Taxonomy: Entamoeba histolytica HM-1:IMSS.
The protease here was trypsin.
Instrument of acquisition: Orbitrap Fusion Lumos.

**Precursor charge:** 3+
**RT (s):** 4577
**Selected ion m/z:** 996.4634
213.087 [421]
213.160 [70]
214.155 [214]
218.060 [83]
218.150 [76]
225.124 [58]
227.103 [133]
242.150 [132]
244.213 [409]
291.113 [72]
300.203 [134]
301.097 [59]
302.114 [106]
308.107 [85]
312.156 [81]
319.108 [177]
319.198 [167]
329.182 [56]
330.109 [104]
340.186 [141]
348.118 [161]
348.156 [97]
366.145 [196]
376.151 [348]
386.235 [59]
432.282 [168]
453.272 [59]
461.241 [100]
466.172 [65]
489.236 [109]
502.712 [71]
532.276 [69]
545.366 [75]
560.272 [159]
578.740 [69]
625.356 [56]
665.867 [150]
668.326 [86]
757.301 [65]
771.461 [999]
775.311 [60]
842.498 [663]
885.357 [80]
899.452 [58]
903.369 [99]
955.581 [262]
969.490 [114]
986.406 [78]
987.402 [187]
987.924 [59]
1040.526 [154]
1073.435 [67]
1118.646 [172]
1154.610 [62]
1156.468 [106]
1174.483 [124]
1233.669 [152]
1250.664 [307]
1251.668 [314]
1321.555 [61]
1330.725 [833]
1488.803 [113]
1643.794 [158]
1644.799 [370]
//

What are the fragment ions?
int(PD) 213.087
a2+ 214.155
int(C[+57.0215]G) 218.060
y2+ 218.150
b2-NH3+ 225.124
int(PE) 227.103
b2+ 242.150
int(C[+57.0215]GT-H2O) 301.097
int(FC[+57.0215]) 308.107
b3-NH3+ 312.156
int(C[+57.0215]GT) 319.108
y3+ 319.198
b3+ 329.182
int(PEI) 340.186
int(PDY) 376.151
y7++ 386.235
y4+ 432.282
int(PEIL) 453.272
int(TFC[+57.0215]G) 466.172
int(PDYL) 489.236
y5+ 545.366
int(PDYLA) 560.272
int(PEILTA) 625.356
y12++ 665.867
b7-H2O+ 757.301
y7+ 771.461
b7+ 775.311
y8+ 842.498
b8-H2O+ 885.357
b8+ 903.369
y9+ 955.581
b9-H2O+ 986.406
b10-H2O+ 1073.435
y10+ 1118.646
b11-H2O+ 1174.483
y11+ 1233.669
b12-H2O+ 1321.555
y12+ 1330.725
y14+ 1488.803

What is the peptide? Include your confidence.
QLSSEDDQTSTFC[+57.0215]GTPDYLAPEILTAK
Match confidence: 99%